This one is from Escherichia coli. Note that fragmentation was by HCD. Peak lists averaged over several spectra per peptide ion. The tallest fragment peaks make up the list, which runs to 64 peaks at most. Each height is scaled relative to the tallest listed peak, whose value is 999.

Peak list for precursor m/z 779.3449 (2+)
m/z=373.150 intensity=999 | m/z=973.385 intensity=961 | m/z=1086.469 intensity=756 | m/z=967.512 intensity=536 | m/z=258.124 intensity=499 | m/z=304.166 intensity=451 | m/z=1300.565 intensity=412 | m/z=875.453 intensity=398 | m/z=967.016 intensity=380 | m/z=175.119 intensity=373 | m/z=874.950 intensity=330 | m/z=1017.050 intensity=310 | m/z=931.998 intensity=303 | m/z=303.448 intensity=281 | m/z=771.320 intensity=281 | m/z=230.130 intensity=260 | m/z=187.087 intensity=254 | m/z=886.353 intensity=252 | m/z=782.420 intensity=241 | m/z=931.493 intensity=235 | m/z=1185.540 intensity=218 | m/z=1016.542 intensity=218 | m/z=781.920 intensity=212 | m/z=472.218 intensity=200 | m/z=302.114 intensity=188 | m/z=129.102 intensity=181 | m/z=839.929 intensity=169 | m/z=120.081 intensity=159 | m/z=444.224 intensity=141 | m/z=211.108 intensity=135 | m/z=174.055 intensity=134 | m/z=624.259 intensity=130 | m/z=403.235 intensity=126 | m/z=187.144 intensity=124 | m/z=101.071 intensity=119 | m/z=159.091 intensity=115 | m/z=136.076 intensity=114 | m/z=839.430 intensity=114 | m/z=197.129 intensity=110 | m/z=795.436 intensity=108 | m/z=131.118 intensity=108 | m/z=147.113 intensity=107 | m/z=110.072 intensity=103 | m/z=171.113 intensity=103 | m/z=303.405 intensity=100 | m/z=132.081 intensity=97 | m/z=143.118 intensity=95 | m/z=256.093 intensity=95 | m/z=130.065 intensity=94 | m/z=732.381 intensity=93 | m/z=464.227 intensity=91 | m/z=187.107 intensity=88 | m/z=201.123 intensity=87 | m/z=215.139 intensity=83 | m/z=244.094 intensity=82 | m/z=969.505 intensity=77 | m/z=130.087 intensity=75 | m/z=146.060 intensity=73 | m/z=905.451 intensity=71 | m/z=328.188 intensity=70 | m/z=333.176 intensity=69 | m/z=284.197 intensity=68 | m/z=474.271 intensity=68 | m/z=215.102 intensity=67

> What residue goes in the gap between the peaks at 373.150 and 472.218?
With a residue mass of 99.068, valine (V) matches the gap of 99.068.

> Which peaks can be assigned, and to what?
175.119 y_1 +R | 464.227 y_4 +SAM | 624.259 y_5 +C[Carbamidomethyl] | 771.320 y_6 +F | 886.353 y_7 +D | 973.385 y_8 +S | 1086.469 y_9 +L | 1185.540 y_10 +V | 1300.565 y_11 +D | 258.124 b_2 +AW | 373.150 b_3 +D | 472.218 b_4 +V | 230.130 a_2 | 444.224 a_4 | 187.107 DV-CO internal | 201.123 LS internal | 215.102 DV internal | 302.114 WD internal | 328.188 DVL internal | 120.081 imm F | 159.091 imm W

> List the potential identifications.
AWDVLSDFC[Carbamidomethyl]SAMR [99%]

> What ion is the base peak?
The peak at m/z 373.150 is b_3: the first 3 residues (AWD), charge 1+.